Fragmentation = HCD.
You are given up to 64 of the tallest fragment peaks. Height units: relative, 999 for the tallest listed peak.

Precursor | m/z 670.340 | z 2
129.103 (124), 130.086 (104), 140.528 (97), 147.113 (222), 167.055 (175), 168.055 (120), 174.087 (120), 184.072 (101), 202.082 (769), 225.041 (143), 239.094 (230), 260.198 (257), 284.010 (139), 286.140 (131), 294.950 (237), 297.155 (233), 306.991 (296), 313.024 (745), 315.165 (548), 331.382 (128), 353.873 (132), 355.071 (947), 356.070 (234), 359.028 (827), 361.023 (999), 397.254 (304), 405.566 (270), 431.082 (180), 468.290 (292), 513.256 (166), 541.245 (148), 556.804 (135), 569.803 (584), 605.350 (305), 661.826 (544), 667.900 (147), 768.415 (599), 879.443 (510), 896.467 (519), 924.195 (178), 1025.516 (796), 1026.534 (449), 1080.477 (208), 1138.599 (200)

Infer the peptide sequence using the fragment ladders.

The precursor is at m/z 670.340, its charge is 2+, and its neutral mass is 1338.665 Da.

Stepping through the y ions from the C-terminus, beginning from water plus a proton (19.018):
y1 147.113: +128.095 = K
y2 260.198: +113.085 = L/I
y3 397.254: +137.056 = H
y4 468.290: +71.036 = A
y5 605.350: +137.060 = H
y6 768.415: +163.065 = Y
y7 896.467: +128.052 = Q
y8 1025.516: +129.049 = E
y9 1138.599: +113.083 = L/I
Interval from the last y ion to the full peptide (MH+): 201.07 = a gap (could be N + S, in either order)

b ladder (N-terminus first), start = proton (1.007):
b2 202.082: +201.075 = a gap (could be N + S, in either order)
b3 315.165: +113.083 = L/I
b? 1080.477: +765.312 = a gap, left open
Last b ion to whole peptide (MH+, less water): 241.19 = a gap (could be K + L/I, in either order)

These singly charged ions give only part of the sequence: [201.075]LEQYHAHLK. Any L could be I.

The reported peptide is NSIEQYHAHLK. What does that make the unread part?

- NS: calculated 201.075, observed 201.075
Total: 1338.668 Da calculated, 1338.665 Da from the precursor.

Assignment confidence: 99%
Ions assigned:
y1: 147.113
y2: 260.198
y3: 397.254
y4: 468.290
y5: 605.350
y6: 768.415
y7: 896.467
y8: 1025.516
y8 2+: 513.256
y9: 1138.599
y9 2+: 569.803
b2: 202.082
b3: 315.165
b9: 1080.477
y1-H2O: 129.103
y1-NH3: 130.086
y7-NH3: 879.443
b2-H2O: 184.072
b3-H2O: 297.155
a2: 174.087
precursor-NH3 2+: 661.826